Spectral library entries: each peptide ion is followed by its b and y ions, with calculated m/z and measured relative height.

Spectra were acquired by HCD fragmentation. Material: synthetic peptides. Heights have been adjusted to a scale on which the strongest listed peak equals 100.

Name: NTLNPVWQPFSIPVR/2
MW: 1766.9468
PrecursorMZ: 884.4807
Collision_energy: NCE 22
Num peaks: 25
175.1190 4 y1+
216.0979 20 b2+
329.1819 16 b3+
371.2401 45 y3+
443.2249 45 b4+
484.3242 5 y4+
540.2776 4 b5+
571.3562 5 y5+
639.3461 11 b6+
663.3719 32 y11++
720.3933 25 y12++
776.9354 11 y13++
815.4774 61 y7+
825.4254 12 b7+
827.4592 2 y14++
943.5359 38 y8+
953.4839 21 b8+
1129.6152 36 y9+
1197.6051 2 b10+
1228.6837 5 y10+
1284.6372 4 b11+
1325.7365 100 y11+
1397.7212 12 b12+
1439.7794 27 y12+
1552.8634 2 y13+

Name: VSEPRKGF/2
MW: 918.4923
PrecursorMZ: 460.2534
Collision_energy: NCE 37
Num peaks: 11
166.0863 4 y1+
187.1077 7 b2+
223.1077 1 y2+
302.6819 12 y5++
351.2027 4 y3+
377.7140 1 b7++
410.7192 7 y7++
507.3038 2 y4+
604.3566 100 y5+
733.3992 15 y6+
820.4312 69 y7+

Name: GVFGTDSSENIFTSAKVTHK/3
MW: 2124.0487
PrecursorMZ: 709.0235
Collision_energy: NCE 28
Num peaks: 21
147.1128 12 y1+
157.0972 15 b2+
284.1717 4 y2+
304.1656 12 b3+
361.1870 2 b4+
385.2194 2 y3+
436.2534 4 y8++
484.2878 2 y4+
623.3511 8 y11++
683.4199 4 y6+
687.8724 4 y12++
731.3884 15 y13++
770.4519 8 y7+
774.9045 42 y14++
832.4179 37 y15++
871.4996 13 y8+
882.9418 33 y16++
911.4525 100 y17++
984.9867 48 y18++
1018.5680 27 y9+
1245.6949 4 y11+

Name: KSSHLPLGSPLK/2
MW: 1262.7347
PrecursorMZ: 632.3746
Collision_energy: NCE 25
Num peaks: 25
147.1128 14 y1+
216.1343 5 b2+
260.1969 3 y2+
303.1663 3 b3+
357.2496 23 y3+
440.2252 15 b4+
444.2816 4 y4+
454.2534 2 b9++
481.2951 6 y9++
501.3031 9 y5+
502.7798 7 b10++
524.8111 16 y10++
553.3093 65 b5+
559.3218 22 b11++
568.3271 57 y11++
650.3621 2 b6+
711.4399 100 y7+
763.4461 5 b7+
820.4676 2 b8+
824.5240 17 y8+
907.4996 16 b9+
961.5829 9 y9+
1048.6150 9 y10+
1117.6365 15 b11+
1135.6470 17 y11+

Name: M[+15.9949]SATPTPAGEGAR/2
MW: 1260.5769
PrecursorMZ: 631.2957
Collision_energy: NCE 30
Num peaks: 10
175.1190 3 y1+
235.0747 34 b2+
306.1118 20 b3+
407.1595 22 b4+
428.2196 3 y9++
657.3315 26 y7+
758.3792 3 y8+
855.4319 100 y9+
956.4796 26 y10+
1027.5167 11 y11+

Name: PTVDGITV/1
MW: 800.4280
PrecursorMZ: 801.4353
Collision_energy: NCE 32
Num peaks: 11
199.1077 84 b2+
219.1339 70 y2+
298.1761 42 b3+
332.2180 7 y3+
413.2031 100 b4+
470.2245 70 b5+
504.2664 33 y5+
583.3086 42 b6+
603.3348 55 y6+
684.3563 16 b7+
704.3825 5 y7+

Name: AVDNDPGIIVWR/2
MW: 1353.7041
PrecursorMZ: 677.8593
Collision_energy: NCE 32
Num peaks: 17
171.1128 17 b2+
175.1190 7 y1+
286.1397 7 b3+
361.1983 11 y2+
400.1827 1 b4+
420.7581 10 y7++
460.2667 13 y3+
515.2096 8 b5+
573.3508 20 y4+
612.2624 1 b6+
686.4348 4 y5+
743.4563 10 y6+
782.3679 2 b8+
840.5090 100 y7+
955.5359 6 y8+
1069.5789 6 y9+
1184.6058 16 y10+

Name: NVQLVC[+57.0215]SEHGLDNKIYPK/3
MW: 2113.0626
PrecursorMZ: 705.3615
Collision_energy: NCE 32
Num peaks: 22
147.1128 14 y1+
214.1186 50 b2+
244.1656 100 y2+
342.1772 41 b3+
381.7291 2 y6++
407.2289 44 y3+
455.2613 16 b4+
520.3130 7 y4+
592.8248 9 y10++
657.3461 6 y11++
700.8621 12 y12++
762.4509 11 y6+
780.8774 52 y13++
830.4116 70 y14++
877.4778 5 y7+
886.9536 69 y15++
930.4349 8 b8+
950.9829 77 y16++
990.5618 2 y8+
1047.5834 18 y9+
1184.6422 10 y10+
1560.7476 2 y13+

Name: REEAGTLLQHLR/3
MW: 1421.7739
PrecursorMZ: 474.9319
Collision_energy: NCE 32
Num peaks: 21
175.1190 22 y1+
213.1346 12 y3++
277.1639 4 y4++
286.1510 2 b2+
288.2030 19 y2+
322.6536 6 b6++
333.7059 13 y5++
390.2480 5 y6++
415.1936 10 b3+
425.2619 62 y3+
486.2307 9 b4+
543.2521 30 b5+
553.3205 100 y4+
568.2964 2 b10++
644.2998 84 b6+
666.4045 70 y5+
757.3839 65 b7+
779.4886 12 y6+
870.4680 13 b8+
880.5363 1 y7+
998.5266 8 b9+

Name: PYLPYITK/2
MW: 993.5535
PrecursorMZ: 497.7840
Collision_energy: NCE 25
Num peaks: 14
147.1128 7 y1+
248.1605 15 y2+
261.1234 100 b2+
361.2445 5 y3+
367.7260 1 y6++
374.2074 45 b3+
471.2602 1 b4+
524.3079 3 y4+
621.3607 99 y5+
634.3235 6 b5+
734.4447 88 y6+
747.4076 6 b6+
848.4553 2 b7+
897.5081 45 y7+

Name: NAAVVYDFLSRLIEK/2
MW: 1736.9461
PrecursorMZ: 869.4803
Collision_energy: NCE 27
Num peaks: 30
147.1128 38 y1+
186.0873 49 b2+
257.1244 91 b3+
276.1554 26 y2+
356.1928 82 b4+
389.2395 7 y3+
455.2613 23 b5+
502.3235 6 y4+
618.8222 7 b11++
642.3533 5 y10++
658.4246 5 y5+
691.8876 16 y11++
731.9062 4 b13++
733.3515 7 b7+
741.4218 17 y12++
745.4567 19 y6+
776.9403 34 y13++
796.4276 5 b14++
812.4589 11 y14++
858.5407 14 y7+
1005.6091 32 y8+
1120.6361 31 y9+
1236.6372 15 b11+
1283.6995 100 y10+
1349.7212 12 b12+
1382.7678 85 y11+
1462.8053 24 b13+
1481.8362 27 y12+
1552.8734 10 y13+
1591.8479 15 b14+

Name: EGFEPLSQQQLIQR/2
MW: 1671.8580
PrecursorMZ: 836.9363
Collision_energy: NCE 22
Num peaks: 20
175.1190 8 y1+
187.0713 3 b2+
303.1775 18 y2+
334.1397 10 b3+
416.2616 15 y3+
463.1823 24 b4+
529.3456 9 y4+
605.8488 100 y10++
657.4042 6 y5+
670.3701 17 y11++
673.3192 10 b6+
760.3512 5 b7+
772.4150 4 y13++
785.4628 19 y6+
888.4098 5 b8+
913.5214 14 y7+
1000.5534 30 y8+
1016.4683 4 b9+
1144.5270 5 b10+
1210.6902 64 y10+

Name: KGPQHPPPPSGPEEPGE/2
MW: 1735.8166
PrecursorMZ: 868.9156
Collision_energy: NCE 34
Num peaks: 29
148.0604 3 y1+
205.0819 16 y2+
302.1347 100 y3+
411.2350 3 b4+
420.2298 3 b8++
431.1772 3 y4+
468.7561 2 b9++
512.2722 1 b10++
540.7829 5 b11++
548.2939 62 b5+
589.3093 3 b12++
645.3467 15 b6+
653.8306 18 b13++
657.2726 4 y6+
714.2941 2 y7+
718.3519 26 b14++
742.3995 7 b7+
766.8782 2 b15++
795.3890 2 b16++
839.4523 5 b8+
898.3788 3 y9+
936.5050 1 b9+
995.4316 11 y10+
1023.5370 5 b10+
1080.5585 9 b11+
1092.4844 7 y11+
1189.5371 12 y12+
1306.6538 4 b13+
1435.6964 10 b14+